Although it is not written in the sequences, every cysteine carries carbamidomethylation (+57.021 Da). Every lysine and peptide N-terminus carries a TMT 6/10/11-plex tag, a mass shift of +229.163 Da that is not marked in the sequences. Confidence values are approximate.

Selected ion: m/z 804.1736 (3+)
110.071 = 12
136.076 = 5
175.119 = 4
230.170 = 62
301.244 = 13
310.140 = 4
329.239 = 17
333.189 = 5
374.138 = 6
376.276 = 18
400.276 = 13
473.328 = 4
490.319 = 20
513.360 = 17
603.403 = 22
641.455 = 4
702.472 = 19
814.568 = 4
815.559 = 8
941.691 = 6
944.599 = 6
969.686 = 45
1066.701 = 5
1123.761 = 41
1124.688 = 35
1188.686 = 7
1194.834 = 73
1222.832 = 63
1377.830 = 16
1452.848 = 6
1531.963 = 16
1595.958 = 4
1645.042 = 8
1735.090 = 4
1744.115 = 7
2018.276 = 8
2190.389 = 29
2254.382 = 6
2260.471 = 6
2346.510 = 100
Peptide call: VAIVKPGVPM[+15.9949]EIVLNK [0.99]
PTMs: oxidation on M10 | Elemental formula: C103[13C]12H199N22[15N]3O27S | Precursor mass error: -0.5 ppm | Cleavages seen: 12 of 15 | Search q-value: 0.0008 | Species: Homo sapiens | Observed mass: 2409.499 Da | Residues whose order the peaks leave open: V4-K5, P6-G7, P9-M10
Peak assignments: 230.170 cleaved tag; 301.244 a1; 329.239 b1; 374.138 int(PM[+15.9949]E); 376.276 y1; 400.276 b2; 490.319 y2; 513.360 b3; 603.403 y3; 641.455 int(AIVK); 702.472 y4; 815.559 y5; 941.691 a5; 944.599 y6; 969.686 b5; 1123.761 b7; 1124.688 y8-64; 1188.686 y8; 1194.834 a8; 1222.832 b8; 1377.830 y11-64; 1531.963 b11-64; 1595.958 b11; 1645.042 b12-64; 1735.090 y12-64; 1744.115 b13-64; 2018.276 y15-64

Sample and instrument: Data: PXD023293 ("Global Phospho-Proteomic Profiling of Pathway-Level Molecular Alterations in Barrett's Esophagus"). Derived from Homo sapiens. Conditions of this sample: material: esophageal biopsy; multiplexed: Barrett's esophagus, paired adjacent normal and non-Barrett's control biopsies. Enzymatic digestion was performed using trypsin. Instrument for these spectra: Q Exactive HF-X. The software merged each recognised isotope cluster into one peak at charge 1.